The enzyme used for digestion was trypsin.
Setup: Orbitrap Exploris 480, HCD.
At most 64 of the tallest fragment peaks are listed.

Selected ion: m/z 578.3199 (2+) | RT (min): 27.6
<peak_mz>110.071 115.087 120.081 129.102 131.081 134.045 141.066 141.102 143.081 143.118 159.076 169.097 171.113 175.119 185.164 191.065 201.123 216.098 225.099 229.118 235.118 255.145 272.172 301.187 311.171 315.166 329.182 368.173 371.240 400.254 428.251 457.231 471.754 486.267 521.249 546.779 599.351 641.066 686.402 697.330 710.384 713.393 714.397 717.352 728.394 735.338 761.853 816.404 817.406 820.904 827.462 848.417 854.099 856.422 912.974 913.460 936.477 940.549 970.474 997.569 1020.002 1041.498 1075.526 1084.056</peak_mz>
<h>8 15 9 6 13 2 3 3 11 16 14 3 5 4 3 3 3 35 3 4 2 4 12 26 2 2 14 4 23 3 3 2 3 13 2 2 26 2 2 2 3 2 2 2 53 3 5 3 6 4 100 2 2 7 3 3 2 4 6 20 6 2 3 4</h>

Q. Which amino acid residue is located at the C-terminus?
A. That is arginine (R).

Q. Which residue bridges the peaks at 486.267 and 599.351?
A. The difference is 113.084, which corresponds to leucine or isoleucine (L/I), residue mass 113.084.

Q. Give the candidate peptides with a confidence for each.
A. SAGIVELDVPR [99%]

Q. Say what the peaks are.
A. 131.08 -> a2; 141.07 -> b2-H2O; 143.12 -> int GI-CO; 159.08 -> b2; 171.11 -> int GI; 175.12 -> y1; 201.12 -> int VE-CO; 216.10 -> b3; 229.12 -> int VE; 255.15 -> y2-NH3; 272.17 -> y2; 301.19 -> a4; 311.17 -> b4-H2O; 329.18 -> b4; 371.24 -> y3; 400.25 -> a5; 428.25 -> b5; 457.23 -> int VELD; 486.27 -> y4; 599.35 -> y5; 710.38 -> y6-H2O; 728.39 -> y6; 827.46 -> y7; 940.55 -> y8; 997.57 -> y9